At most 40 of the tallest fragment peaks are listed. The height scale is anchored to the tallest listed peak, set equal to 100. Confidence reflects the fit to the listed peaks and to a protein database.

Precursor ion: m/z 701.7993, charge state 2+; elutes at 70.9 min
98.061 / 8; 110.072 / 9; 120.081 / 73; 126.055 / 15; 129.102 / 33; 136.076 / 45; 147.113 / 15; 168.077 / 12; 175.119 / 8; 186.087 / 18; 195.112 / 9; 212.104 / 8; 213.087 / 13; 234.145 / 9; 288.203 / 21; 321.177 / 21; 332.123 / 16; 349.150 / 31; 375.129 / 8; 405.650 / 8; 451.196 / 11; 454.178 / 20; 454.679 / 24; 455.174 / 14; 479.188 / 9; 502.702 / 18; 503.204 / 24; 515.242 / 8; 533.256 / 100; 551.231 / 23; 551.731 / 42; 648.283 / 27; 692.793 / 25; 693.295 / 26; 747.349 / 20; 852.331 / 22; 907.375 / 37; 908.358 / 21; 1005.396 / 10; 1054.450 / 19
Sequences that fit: {"QGYFC(cam)VDPDSSK": 0.99}
Modifications: carbamidomethylation on C5
Formula: C60H87N15O22S
Monoisotopic mass: 1401.5871 Da
Bond coverage: 9 of 11
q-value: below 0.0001
Species: Nematostella vectensis
Observed mass: 1401.584 Da
Residues the ladder does not order: Q1-G2, P8-D9
Explained peaks:
mz,ion
120.081,F immonium
129.102,y1-H2O
136.076,Y immonium
147.113,y1
168.077,b2-H2O
186.087,b2
213.087,internal DP
234.145,y2
321.177,y3
332.123,b3-NH3
349.150,b3
479.188,b4-NH3
515.242,y5-H2O
533.256,y5
648.283,y6
692.793,parent-H2O++
693.295,parent-H2O++ M+1
747.349,y7
852.331,b7-H2O
907.375,y8
1054.450,y9

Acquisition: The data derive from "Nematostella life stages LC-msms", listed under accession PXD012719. Organism of origin: Nematostella vectensis. Cleavage enzyme: trypsin. Mass spectrometer Q Exactive, fragmentation HCD.